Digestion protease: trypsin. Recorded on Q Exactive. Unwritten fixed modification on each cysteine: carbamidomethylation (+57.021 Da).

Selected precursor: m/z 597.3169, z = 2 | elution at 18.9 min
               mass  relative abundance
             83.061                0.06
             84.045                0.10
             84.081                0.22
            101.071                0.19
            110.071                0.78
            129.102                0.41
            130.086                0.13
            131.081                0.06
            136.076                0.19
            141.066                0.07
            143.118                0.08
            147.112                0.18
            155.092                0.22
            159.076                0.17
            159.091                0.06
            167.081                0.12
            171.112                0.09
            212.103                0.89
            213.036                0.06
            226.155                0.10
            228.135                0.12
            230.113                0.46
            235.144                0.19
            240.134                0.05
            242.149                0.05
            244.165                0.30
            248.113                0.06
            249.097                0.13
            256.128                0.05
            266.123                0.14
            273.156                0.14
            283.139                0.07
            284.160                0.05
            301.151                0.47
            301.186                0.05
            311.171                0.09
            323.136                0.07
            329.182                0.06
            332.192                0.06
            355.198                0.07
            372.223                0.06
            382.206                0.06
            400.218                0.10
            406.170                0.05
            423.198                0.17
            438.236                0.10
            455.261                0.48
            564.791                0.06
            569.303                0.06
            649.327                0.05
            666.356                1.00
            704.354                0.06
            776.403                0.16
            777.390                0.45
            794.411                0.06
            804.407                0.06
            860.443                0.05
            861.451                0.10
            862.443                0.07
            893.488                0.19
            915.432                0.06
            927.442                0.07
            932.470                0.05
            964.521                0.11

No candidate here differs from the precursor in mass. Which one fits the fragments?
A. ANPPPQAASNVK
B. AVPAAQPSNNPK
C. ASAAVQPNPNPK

C = ASAAVQPNPNPK. b and y ions with a match: 2 for A, 3 for B and 12 for C.

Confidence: 99%
Matched peaks: Q-NH3 immonium = 84.045, K-NH3 immonium = 84.081, Q immonium = 101.071, y1-H2O = 129.102, y1-NH3 = 130.086, a2 = 131.081, b2-H2O = 141.066, int(AV-CO) = 143.118, y1 = 147.112, b2 = 159.076, int(AV) = 171.112, b3-H2O = 212.103, y2-H2O = 226.155, int(VQ) = 228.135, b3 = 230.113, int(AAV) = 242.149, y2 = 244.165, a4 = 273.156, b4-H2O = 283.139, b4 = 301.151, int(SAAV) = 329.182, a5 = 372.223, b5-H2O = 382.206, b5 = 400.218, int(PNPN) = 423.198, y4-NH3 = 438.236, y4 = 455.261, y5 = 569.303, y6-NH3 = 649.327, y6 = 666.356, y7-NH3 = 777.390, y7 = 794.411, y8 = 893.488, y9 = 964.521